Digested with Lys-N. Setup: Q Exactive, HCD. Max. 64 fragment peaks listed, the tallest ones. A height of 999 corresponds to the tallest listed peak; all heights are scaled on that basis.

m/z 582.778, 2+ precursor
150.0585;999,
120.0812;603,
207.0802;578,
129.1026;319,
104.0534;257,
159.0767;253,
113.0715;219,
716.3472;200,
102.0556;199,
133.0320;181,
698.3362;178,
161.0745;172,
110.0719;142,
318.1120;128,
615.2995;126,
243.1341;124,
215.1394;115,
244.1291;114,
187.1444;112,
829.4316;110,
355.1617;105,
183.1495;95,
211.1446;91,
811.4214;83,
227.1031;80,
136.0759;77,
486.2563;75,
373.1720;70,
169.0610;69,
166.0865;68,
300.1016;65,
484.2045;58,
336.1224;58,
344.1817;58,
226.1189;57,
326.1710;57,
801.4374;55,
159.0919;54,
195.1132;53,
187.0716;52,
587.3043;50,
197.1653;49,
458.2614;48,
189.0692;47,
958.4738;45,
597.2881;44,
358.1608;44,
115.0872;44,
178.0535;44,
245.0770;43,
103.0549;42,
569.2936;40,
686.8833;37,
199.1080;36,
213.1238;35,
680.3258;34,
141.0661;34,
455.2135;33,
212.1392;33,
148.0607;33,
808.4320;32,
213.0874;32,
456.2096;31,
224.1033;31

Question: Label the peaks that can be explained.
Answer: immonium E (102.06), immonium M (104.05), y1+ (150.06), internal EG-CO (159.08), internal EG-H2O (169.06), internal EG (187.07), internal TI-CO (187.14), y2-H2O+ (189.07), y2+ (207.08), internal TI (215.14), b2-H2O+ (226.12), b2-NH3+ (227.10), internal EL (243.13), b2+ (244.13), internal DE (245.08), y3-H2O+ (318.11), internal LET-H2O (326.17), y3+ (336.12), internal LET (344.18), b3-H2O+ (355.16), internal DEL (358.16), b3+ (373.17), a4+ (458.26), b4+ (486.26), a5+ (587.30), b5-H2O+ (597.29), b5+ (615.30), b6-H2O+ (698.34), b6+ (716.35), a7+ (801.44), b7-H2O+ (811.42), b7+ (829.43), b8+ (958.47)

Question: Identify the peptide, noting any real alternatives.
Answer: KDELETIEGM [0.99]

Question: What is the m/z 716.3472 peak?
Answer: The peak at m/z 716.3472 belongs to b6+, i.e. the first 6 residues (KDELET), charge 1+.